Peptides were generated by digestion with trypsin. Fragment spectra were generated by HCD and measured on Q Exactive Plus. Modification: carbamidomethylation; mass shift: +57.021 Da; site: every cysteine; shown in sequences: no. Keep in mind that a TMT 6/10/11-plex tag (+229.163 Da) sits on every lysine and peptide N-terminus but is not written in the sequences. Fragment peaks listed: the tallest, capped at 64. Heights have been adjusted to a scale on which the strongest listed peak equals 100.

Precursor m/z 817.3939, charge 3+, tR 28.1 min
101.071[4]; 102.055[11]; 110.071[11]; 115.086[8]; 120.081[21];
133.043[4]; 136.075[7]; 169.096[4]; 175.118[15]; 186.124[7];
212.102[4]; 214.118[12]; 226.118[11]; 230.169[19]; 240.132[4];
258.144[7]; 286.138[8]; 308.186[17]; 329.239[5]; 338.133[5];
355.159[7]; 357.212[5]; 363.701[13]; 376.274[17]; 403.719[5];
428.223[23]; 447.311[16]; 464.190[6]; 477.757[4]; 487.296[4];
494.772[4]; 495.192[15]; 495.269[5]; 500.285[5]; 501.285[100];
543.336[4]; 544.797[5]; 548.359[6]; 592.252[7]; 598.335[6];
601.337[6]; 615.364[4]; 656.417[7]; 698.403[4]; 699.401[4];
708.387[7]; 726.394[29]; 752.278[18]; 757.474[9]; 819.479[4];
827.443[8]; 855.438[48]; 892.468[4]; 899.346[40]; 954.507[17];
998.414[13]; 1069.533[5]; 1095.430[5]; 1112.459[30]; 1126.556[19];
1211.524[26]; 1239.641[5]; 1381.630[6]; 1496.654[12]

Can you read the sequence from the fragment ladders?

From precursor m/z 817.3939 and charge 3+, the neutral mass comes to 2449.160 Da.

y ladder as read from the C-terminus, with water plus a proton (19.018) as the base:
y1 175.118: +156.100 = R
y3 464.190: +289.072 = a gap that fits C(+57.02) + E (order open)
y4 592.252: +128.062 = Q
y5 752.278: +160.026 = C(+57.02)
y6 899.346: +147.068 = F
y7 998.414: +99.068 = V
y8 1112.459: +114.045 = N
y9 1211.524: +99.065 = V
y11 1381.630: +170.106 = a gap that fits A + V, or G + L/I (order open)
y12 1496.654: +115.024 = perhaps D
Step from the last y ion to MH+: 953.51 = an unassigned stretch

b-ion series, N-terminus onward, starting at 1.007 (a proton):
b1 329.239: +328.232 = V with the terminal +229.16
b3 501.285: +172.046 = a gap that fits D + G (order open)
b4 598.335: +97.050 = P
b5 726.394: +128.059 = Q
b6 855.438: +129.044 = E
b7 954.507: +99.069 = V
b8 1069.533: +115.026 = perhaps D
b9 1126.556: +57.023 = G
b10 1239.641: +113.085 = L/I

Result: V[172.046]PQEV[115.026]GLVNVFCQ[289.072]R, incomplete where a mass is shown. Each L may be isoleucine.

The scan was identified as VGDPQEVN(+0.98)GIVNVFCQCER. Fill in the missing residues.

The gap of 172.046 is GD, calculated 172.048.
The gap of 115.026 is N(+0.98), calculated 115.027.
The gap of 289.072 is C(+57.02)E, calculated 289.073.
The whole peptide comes to 2449.157 Da, against 2449.160 measured.

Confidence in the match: 0.99
Fragment assignments: {"y1 +R": 175.12, "y3 +CE": 464.19, "y4 +Q": 592.25, "y5 +C": 752.28, "y6 +F": 899.35, "y7 +V": 998.41, "y8 +N": 1112.46, "y9 +V": 1211.52, "y11 +GI": 1381.63, "y12 +N(+0.98)": 1496.65, "b1 +V": 329.24, "b3 +GD": 501.29, "b4 +P": 598.34, "b5 +Q": 726.39, "b6 +E": 855.44, "b7 +V": 954.51, "b8 +N(+0.98)": 1069.53, "b9 +G": 1126.56, "b10 +I": 1239.64, "y8-17": 1095.43, "b5-18": 708.39, "a5": 698.40, "a6": 827.44, "int. VN-28": 186.12, "int. VN": 214.12, "int. PQ": 226.12, "int. N(+0.98)GI": 286.14, "int. PQE": 355.16, "Q immonium": 101.07, "E immonium": 102.06, "F immonium": 120.08, "C(cam) immonium": 133.04, "cleaved tag": 230.17}